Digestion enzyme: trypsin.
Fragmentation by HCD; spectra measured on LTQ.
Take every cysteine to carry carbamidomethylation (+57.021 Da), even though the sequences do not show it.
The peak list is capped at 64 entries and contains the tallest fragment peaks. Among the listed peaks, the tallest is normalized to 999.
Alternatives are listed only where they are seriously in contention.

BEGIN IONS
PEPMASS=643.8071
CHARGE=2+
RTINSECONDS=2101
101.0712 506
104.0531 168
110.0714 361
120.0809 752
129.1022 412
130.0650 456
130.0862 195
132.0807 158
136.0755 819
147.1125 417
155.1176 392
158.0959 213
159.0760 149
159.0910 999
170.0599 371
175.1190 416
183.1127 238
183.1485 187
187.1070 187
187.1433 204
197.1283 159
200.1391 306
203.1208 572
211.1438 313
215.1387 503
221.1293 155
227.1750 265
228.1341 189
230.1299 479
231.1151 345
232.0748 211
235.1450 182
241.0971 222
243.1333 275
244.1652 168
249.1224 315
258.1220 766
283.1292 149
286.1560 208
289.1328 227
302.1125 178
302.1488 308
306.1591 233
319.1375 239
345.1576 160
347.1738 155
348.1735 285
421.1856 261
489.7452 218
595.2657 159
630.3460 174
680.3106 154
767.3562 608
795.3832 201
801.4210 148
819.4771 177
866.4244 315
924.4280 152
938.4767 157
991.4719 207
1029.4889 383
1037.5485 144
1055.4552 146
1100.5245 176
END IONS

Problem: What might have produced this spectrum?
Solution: WAYVGGFTEEK (confident, 99%)

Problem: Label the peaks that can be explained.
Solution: {"120.0809": "Imm-F", "129.1022": "y1-H2O", "130.0862": "y1-NH3", "136.0755": "Imm-Y", "147.1125": "y1", "159.0910": "Imm-W", "230.1299": "a2", "258.1220": "b2", "421.1856": "b3", "767.3562": "y7", "866.4244": "y8", "1029.4889": "y9", "1100.5245": "y10"}

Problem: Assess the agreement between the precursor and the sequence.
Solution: The m/z calculates to 643.8062, so the error is +1.4 ppm.

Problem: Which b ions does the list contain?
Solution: b2 and b3.

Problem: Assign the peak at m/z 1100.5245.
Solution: The peak at m/z 1100.5245 is the ion y10, which here means the last 10 residues (AYVGGFTEEK), charge 1+.

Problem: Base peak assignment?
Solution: Identity of m/z 159.0910: Imm-W - the immonium ion of tryptophan.